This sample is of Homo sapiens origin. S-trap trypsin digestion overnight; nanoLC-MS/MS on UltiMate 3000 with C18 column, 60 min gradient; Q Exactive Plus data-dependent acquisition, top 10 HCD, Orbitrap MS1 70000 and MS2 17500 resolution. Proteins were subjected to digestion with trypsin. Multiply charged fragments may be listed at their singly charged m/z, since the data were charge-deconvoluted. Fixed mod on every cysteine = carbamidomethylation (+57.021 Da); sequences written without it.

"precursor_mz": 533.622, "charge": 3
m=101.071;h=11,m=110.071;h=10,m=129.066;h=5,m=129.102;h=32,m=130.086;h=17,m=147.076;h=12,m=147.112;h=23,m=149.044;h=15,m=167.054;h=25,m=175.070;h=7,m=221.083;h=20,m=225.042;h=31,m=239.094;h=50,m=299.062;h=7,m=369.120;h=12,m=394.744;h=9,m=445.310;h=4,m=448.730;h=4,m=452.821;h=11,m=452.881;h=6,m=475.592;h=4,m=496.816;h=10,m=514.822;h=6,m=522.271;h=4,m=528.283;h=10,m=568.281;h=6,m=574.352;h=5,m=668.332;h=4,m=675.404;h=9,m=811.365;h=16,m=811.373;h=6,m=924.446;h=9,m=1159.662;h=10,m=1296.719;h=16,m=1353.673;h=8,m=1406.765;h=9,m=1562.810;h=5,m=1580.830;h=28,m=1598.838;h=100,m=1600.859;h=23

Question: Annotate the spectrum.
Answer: y1 (147.11), y4 (445.31), y5 (574.35), y6 (675.40), y7++ (394.74), y10 (1159.66), y11 (1296.72), b2 (175.07), b5 (568.28), b7 (811.37), b8 (924.45), b12 (1353.67), y1-H2O (129.10), y1-NH3 (130.09), y12-H2O (1406.77), b12-H2O++ (668.33), a2 (147.08), precursor (1598.84), immonium Q (101.07), immonium H (110.07)

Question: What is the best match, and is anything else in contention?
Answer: SSQHKQDLTEKAVK
Estimated confidence: 0.99

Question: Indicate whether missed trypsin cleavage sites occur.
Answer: 2; cleavage was missed after K5 and K11.

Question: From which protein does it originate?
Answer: Cytoskeleton-associated protein 4 (CKAP4, Q07065), residues 178 to 191.

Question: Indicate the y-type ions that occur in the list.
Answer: y1, y4, y5, y6, y7, y10 and y11.